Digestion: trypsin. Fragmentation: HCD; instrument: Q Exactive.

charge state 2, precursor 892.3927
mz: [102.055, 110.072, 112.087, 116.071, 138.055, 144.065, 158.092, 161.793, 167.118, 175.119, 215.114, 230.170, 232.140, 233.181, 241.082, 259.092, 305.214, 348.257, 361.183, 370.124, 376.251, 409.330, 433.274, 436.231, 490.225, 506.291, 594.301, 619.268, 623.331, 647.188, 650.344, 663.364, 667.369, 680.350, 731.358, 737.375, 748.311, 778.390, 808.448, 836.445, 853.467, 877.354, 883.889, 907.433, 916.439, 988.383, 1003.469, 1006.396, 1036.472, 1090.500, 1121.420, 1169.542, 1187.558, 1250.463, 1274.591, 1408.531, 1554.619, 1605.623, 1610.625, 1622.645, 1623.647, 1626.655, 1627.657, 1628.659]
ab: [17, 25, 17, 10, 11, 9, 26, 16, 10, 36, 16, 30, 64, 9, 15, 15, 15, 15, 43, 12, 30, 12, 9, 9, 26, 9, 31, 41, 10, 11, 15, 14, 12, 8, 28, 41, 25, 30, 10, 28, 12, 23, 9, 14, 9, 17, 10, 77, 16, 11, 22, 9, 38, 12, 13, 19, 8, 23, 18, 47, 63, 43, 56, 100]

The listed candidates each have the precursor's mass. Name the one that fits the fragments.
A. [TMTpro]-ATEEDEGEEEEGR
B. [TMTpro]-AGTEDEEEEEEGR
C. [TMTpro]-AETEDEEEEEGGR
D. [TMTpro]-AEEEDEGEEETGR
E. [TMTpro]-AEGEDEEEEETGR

B, i.e. [TMTpro]-AGTEDEEEEEEGR.

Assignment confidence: 0.99
Identified fragments:
- 175.119: y_1
- 232.140: y_2
- 361.183: y_3
- 490.225: y_4
- 619.268: y_5
- 748.311: y_6
- 877.354: y_7
- 1006.396: y_8
- 1121.420: y_9
- 1250.463: y_10
- 1408.531: y_12
- 376.251: b_1
- 433.274: b_2
- 663.364: b_4
- 778.390: b_5
- 907.433: b_6
- 1036.472: b_7
- 158.092: y_1-NH3
- 215.114: y_2-NH3
- 988.383: y_8-H2O
- 348.257: a_1
- 102.055: Imm-E
- 112.087: Imm-R-NH3
- 305.214: tag ion